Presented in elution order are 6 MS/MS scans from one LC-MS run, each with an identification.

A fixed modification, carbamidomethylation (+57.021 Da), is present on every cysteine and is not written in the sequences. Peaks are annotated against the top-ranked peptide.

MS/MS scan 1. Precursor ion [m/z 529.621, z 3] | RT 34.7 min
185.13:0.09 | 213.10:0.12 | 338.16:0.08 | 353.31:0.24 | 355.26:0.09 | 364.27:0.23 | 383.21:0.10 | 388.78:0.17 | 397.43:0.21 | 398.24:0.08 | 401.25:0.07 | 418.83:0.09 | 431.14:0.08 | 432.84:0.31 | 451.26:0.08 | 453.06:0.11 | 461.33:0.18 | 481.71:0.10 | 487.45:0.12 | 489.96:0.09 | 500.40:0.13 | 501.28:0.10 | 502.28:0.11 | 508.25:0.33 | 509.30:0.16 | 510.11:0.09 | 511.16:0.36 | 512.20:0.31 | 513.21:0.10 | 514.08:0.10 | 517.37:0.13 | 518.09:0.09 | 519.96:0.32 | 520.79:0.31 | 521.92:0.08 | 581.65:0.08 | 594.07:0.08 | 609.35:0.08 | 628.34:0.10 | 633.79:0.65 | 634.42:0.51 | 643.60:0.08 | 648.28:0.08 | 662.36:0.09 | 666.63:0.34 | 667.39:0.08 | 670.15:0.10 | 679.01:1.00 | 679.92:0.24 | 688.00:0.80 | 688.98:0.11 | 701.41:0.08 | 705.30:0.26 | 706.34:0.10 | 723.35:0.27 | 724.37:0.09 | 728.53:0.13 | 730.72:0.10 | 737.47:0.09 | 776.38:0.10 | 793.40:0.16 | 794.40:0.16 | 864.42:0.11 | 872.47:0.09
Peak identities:
* 185.13 = a2
* 213.10 = b2
* 338.16 = y2
* 355.26 = a4
* 383.21 = b4
* 397.43 = b8++
* 432.84 = b9++
* 451.26 = y3
* 461.33 = b10++
* 489.96 = b11++ or y10-H2O++
* 502.28 = b5-H2O
* 508.25 = y4
* 609.35 = y5
* 634.42 = a7
* 648.28 = y6-H2O
* 662.36 = b7
* 688.00 = y14++
* 705.30 = y7-H2O
* 723.35 = y7
* 724.37 = y7 iso1
* 737.47 = y15++
* 793.40 = b8
* 794.40 = y8
* 864.42 = b9
Putative peptide: IVAVHAAMAGGTGLYR
P(correct): 0.99
Mods: none; Order not shown by the fragments: A3-V4, H5-A7, Y15-R16

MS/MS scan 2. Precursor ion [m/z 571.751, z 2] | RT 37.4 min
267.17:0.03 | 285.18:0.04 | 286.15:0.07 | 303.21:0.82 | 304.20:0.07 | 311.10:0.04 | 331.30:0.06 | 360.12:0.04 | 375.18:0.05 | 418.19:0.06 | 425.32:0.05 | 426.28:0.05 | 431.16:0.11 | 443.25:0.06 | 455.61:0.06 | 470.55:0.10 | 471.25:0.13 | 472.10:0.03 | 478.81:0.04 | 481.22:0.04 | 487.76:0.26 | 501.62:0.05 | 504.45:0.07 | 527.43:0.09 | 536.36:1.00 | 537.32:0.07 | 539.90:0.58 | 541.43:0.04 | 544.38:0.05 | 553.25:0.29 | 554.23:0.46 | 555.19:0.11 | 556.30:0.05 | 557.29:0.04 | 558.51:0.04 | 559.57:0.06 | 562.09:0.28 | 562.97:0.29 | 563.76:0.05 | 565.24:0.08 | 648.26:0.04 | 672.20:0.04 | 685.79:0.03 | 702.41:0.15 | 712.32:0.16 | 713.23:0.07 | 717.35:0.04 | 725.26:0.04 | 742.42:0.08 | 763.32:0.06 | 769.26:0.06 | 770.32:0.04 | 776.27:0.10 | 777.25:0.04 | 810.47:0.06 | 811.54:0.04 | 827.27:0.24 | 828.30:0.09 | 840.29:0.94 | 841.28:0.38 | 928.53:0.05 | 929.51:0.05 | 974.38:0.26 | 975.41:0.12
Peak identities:
* 285.18 = y2-H2O
* 286.15 = y2-NH3
* 303.21 = y2
* 418.19 = y3
* 431.16 = b4
* 487.76 = y7++
* 527.43 = y8-H2O++
* 536.36 = y8++
* 562.97 = precursor-H2O++
* 565.24 = y4
* 712.32 = y5
* 713.23 = y5 iso1
* 725.26 = b6
* 827.27 = y6
* 828.30 = y6 iso1
* 840.29 = b7
* 841.28 = b7 iso1
* 974.38 = y7
* 975.41 = y7 iso1
Putative peptide: APFDM(ox)FDQR
P(correct): 0.99
Mods: oxidation on M5; Order not shown by the fragments: Q8-R9

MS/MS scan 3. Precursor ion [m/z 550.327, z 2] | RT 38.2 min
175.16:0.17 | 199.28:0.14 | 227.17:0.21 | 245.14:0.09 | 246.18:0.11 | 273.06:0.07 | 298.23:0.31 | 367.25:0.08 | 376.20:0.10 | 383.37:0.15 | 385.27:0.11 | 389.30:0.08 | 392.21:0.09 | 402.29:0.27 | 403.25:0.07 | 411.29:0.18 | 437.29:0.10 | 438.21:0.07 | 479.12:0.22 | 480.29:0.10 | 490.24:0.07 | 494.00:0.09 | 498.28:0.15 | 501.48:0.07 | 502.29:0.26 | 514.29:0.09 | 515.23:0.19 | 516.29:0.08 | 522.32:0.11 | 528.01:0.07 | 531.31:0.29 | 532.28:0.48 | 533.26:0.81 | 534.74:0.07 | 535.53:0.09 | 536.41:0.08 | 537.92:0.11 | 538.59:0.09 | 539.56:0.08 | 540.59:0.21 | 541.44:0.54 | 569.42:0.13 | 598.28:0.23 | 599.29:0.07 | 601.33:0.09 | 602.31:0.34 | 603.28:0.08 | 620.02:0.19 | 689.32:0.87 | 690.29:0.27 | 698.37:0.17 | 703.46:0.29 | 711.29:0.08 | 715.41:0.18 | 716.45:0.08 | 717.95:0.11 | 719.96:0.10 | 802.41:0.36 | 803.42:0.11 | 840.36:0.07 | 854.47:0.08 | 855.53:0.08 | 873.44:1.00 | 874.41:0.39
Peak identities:
* 175.16 = y1
* 227.17 = b2
* 246.18 = y2
* 298.23 = b3
* 383.37 = a4
* 402.29 = y4
* 403.25 = y4 iso1
* 411.29 = b4
* 437.29 = y9++
* 494.00 = y10++
* 498.28 = b5
* 514.29 = y5-NH3
* 531.31 = y5
* 541.44 = precursor-H2O++
* 569.42 = b6
* 602.31 = y6
* 603.28 = y6 iso1
* 689.32 = y7
* 690.29 = y7 iso1
* 698.37 = b7
* 802.41 = y8
* 803.42 = y8 iso1
* 854.47 = b9
* 873.44 = y9
* 874.41 = y9 iso1
Putative peptide: ILALSAEGVAR
P(correct): 0.99
Mods: none; Order not shown by the fragments: G8-V9

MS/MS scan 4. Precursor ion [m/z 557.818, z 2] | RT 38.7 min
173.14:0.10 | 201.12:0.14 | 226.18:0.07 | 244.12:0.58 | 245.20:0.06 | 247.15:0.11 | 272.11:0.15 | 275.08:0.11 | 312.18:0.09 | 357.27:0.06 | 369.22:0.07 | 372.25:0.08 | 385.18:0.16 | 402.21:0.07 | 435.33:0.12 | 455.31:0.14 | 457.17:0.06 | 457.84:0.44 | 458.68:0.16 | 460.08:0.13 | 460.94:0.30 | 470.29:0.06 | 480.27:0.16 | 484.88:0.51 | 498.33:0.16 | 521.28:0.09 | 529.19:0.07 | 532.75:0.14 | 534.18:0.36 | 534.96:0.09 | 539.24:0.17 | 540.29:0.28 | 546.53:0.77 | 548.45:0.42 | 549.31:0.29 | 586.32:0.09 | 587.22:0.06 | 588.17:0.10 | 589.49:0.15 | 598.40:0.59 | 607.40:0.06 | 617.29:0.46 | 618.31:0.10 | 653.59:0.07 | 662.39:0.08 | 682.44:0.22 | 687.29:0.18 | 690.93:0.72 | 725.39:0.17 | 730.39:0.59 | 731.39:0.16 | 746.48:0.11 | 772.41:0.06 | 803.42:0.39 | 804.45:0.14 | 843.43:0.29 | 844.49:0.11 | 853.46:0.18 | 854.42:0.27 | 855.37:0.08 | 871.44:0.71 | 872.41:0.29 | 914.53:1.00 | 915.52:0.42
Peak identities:
* 173.14 = a2
* 201.12 = b2
* 226.18 = y2-H2O
* 244.12 = y2 or a3
* 272.11 = b3
* 357.27 = a4
* 385.18 = b4
* 457.17 = y4
* 457.84 = y8++
* 470.29 = a5
* 480.27 = b5-H2O
* 498.33 = b5
* 548.45 = precursor-H2O++
* 617.29 = y5
* 618.31 = y5 iso1
* 730.39 = y6
* 731.39 = y6 iso1
* 772.41 = b7
* 843.43 = y7
* 844.49 = y7 iso1
* 853.46 = b8-H2O
* 854.42 = b8-NH3
* 855.37 = b8-NH3 iso1
* 871.44 = b8
* 872.41 = b8 iso1
* 914.53 = y8
* 915.52 = y8 iso1
Putative peptide: TVALLCNVPK
P(correct): 0.99
Mods: only the fixed ones; Order not shown by the fragments: T1-V2, P9-K10

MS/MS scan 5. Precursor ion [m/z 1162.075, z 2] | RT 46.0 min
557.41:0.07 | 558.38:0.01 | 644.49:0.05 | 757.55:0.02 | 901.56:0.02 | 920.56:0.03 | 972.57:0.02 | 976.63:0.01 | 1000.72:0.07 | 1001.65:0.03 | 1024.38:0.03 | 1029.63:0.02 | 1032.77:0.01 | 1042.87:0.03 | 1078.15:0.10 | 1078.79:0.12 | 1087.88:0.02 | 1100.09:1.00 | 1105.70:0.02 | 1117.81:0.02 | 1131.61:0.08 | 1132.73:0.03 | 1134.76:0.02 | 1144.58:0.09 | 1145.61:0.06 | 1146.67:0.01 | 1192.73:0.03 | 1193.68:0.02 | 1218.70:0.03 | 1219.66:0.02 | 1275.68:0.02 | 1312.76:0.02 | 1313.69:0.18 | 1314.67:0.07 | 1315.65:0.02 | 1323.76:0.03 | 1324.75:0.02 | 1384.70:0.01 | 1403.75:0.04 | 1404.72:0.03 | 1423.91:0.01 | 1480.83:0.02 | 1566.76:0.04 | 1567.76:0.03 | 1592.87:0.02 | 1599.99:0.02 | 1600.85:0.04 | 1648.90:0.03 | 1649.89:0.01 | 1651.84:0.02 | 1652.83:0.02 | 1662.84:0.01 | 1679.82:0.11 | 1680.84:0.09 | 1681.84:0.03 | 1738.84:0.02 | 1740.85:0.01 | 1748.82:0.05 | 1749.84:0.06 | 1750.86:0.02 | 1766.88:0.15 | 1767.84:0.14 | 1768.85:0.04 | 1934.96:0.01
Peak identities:
* 557.41 = y5
* 558.38 = y5 iso1
* 644.49 = y6
* 757.55 = y7
* 901.56 = b8
* 920.56 = y8
* 1000.72 = b9
* 1001.65 = b9 iso1
* 1105.70 = y10
* 1131.61 = b10
* 1132.73 = b10 iso1
* 1192.73 = y11
* 1193.68 = y11 iso1
* 1218.70 = b11
* 1219.66 = b11 iso1
* 1275.68 = b12
* 1323.76 = y12
* 1324.75 = y12 iso1
* 1403.75 = b13
* 1566.76 = b14
* 1567.76 = b14 iso1
* 1651.84 = a15
* 1662.84 = b15-NH3
* 1679.82 = b15
* 1680.84 = b15 iso1
* 1748.82 = b16-H2O
* 1766.88 = b16
* 1767.84 = b16 iso1
* 1934.96 = b18
Putative peptide: RPTEVSCAVMSGQYLSPAELK
P(correct): 0.99
Mods: only the fixed ones; Order not shown by the fragments: R1-A8, P17-A18, E19-K21

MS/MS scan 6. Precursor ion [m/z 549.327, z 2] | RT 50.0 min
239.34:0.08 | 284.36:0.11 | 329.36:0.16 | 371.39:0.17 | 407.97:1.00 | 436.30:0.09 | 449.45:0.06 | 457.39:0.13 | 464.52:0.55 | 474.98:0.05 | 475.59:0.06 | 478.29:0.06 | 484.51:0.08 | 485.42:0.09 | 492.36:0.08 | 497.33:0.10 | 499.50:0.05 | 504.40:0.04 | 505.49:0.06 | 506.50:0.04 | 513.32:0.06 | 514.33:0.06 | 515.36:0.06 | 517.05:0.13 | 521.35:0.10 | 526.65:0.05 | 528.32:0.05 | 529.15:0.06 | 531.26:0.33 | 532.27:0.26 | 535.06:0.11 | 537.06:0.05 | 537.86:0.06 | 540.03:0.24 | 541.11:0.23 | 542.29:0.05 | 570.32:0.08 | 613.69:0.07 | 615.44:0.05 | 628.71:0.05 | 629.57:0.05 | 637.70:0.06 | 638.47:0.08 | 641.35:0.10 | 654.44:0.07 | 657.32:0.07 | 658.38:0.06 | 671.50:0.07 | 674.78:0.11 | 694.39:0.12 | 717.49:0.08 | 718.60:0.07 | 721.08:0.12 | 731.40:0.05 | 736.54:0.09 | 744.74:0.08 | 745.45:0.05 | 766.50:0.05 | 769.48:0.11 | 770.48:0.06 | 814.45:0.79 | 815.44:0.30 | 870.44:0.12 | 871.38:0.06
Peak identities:
* 284.36 = b3
* 329.36 = y3
* 407.97 = y7++
* 457.39 = y4
* 464.52 = y8++
* 528.32 = b5
* 570.32 = y5
* 641.35 = b6
* 717.49 = y6
* 769.48 = b7
* 770.48 = b7 iso1
* 814.45 = y7
* 815.44 = y7 iso1
Putative peptide: VALPFLQPGR
P(correct): 0.99
Mods: none; Order not shown by the fragments: V1-A2, P8-R10

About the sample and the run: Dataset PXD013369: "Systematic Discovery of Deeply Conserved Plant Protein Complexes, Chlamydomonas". In terms of species, the sample is from Chlamydomonas reinhardtii. Conditions of this sample: run type: fraction series; material: whole cells; fraction: 50. Proteins were subjected to digestion with trypsin. The experiment used CID for fragmentation. Fragments were measured at unit resolution, so match them within 0.5 m/z.